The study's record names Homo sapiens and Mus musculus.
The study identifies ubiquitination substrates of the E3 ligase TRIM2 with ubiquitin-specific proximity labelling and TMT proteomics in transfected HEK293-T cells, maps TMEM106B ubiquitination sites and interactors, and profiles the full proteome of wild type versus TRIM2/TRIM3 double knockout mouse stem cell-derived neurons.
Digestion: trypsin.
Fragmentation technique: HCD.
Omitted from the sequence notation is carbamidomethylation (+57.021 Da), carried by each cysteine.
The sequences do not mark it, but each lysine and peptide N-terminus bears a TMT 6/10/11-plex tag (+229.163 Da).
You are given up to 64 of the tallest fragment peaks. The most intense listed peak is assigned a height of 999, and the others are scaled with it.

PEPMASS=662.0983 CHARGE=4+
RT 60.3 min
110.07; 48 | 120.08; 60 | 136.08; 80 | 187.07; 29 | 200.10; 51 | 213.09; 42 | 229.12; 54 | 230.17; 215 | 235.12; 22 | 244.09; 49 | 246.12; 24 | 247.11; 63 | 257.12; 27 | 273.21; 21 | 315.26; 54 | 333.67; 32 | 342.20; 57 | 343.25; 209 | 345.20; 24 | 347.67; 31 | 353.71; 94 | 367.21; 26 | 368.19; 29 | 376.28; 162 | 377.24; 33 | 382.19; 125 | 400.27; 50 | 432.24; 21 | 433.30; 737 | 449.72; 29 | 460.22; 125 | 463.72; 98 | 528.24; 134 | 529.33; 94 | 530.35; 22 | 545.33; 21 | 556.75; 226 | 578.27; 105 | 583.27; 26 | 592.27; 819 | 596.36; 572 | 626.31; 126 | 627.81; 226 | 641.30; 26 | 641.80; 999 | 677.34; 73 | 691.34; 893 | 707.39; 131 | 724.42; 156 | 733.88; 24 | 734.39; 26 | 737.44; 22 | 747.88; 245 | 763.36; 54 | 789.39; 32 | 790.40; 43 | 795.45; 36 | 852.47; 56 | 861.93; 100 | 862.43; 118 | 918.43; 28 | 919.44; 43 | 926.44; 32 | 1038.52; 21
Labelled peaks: 110.07 Imm-H; 136.08 Imm-Y; 187.07 int. EG; 200.10 int. AQ; 229.12 int. LD; 230.17 whole tag; 244.09 int. DAG; 257.12 int. GAQ; 342.20 int. ILD; 345.20 b1; 376.28 y1; 382.19 b5^2+; 433.30 y2; 463.72 b6^2+; 528.24 b7^2+; 556.75 b8^2+; 583.27 b9-H2O^2+; 592.27 b9^2+; 596.36 y3; 626.31 b4; 641.80 b10^2+; 691.34 b11^2+; 707.39 y4-NH3; 724.42 y4; 747.88 b12^2+; 763.36 b5; 795.45 y5; 852.47 y6; 861.93 b14^2+; 862.43 b14^2+ iso1
Putative peptide: DGSHHYEGAVVILDAGAQYGK (99%)
Chemical formula: C112[13C]8H183N29[15N]2O36 | Calculated mass: 2644.3651 Da | Error: -0.4 ppm | Share of listed intensity explained: 78% | Backbone bonds with an ion: 17 of 20 | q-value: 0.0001